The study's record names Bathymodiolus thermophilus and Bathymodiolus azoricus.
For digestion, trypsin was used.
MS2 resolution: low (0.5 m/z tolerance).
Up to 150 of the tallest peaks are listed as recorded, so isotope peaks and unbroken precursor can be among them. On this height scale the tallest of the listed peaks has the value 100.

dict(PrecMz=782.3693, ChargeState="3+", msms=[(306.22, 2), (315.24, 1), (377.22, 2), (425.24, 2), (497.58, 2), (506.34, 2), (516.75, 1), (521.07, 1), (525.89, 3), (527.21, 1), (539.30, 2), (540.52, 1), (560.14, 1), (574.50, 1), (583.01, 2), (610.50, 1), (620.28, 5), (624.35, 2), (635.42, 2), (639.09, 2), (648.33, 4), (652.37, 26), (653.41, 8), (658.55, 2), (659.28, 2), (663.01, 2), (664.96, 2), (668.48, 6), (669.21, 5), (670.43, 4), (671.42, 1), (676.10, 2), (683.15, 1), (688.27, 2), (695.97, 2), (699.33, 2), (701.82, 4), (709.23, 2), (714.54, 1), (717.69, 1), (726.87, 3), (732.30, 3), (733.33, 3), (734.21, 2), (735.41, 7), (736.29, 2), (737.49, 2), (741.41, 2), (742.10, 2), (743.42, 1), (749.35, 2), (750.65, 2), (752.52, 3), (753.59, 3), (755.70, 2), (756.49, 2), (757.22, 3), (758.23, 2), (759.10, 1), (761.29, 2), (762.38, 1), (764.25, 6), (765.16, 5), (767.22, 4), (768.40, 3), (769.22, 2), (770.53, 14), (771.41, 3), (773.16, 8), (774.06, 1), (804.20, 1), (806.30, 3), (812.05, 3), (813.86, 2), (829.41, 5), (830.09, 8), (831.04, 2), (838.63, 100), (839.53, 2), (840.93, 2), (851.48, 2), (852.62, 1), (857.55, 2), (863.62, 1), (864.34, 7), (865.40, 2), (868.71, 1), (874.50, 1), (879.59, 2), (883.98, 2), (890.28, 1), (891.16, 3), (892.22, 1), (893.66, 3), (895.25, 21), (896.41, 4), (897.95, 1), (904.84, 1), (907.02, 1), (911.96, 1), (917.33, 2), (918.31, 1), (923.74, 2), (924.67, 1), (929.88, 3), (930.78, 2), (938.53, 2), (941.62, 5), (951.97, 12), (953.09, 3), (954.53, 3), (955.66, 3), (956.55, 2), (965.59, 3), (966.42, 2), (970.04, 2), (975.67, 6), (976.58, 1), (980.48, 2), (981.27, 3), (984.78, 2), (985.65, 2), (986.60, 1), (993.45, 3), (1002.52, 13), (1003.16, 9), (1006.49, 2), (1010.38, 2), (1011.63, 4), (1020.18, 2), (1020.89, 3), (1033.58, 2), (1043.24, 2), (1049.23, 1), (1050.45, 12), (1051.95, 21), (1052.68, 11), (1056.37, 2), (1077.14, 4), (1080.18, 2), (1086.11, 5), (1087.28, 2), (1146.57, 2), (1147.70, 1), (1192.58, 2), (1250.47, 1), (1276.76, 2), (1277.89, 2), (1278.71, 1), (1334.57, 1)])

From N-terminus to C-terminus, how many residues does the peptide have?
The peptide is 20 residues long.

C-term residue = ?
It is arginine (R).

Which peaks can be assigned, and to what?
ion	m/z
y_3+	377.22
y_4+	506.34
y_5+	620.28
y_6+	735.41
y_7+	864.34
y_8+	993.45
y_9+	1050.45
y_11++	664.96
y_14++	838.63
y_15++	895.25
y_16++	951.97
y_17++	1002.52
y_18++	1051.95
b_19++	1086.11
b_4-H2O+	425.24
b_6-H2O+	652.37
y_6+ isotope	736.29
y_7+ isotope	865.40

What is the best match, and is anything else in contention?
EIVTNIPLHFMGEEDNEAMR
Confidence: near certain, 99%

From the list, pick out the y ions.
y3, y4, y5, y6, y7, y8, y9, y11, y14, y15, y16, y17 and y18.

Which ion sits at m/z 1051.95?
You are looking at y_18++ at m/z 1051.95, which corresponds to the last 18 residues (VTNIPLHFMGEEDNEAMR), charge 2+.

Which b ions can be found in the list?
b19.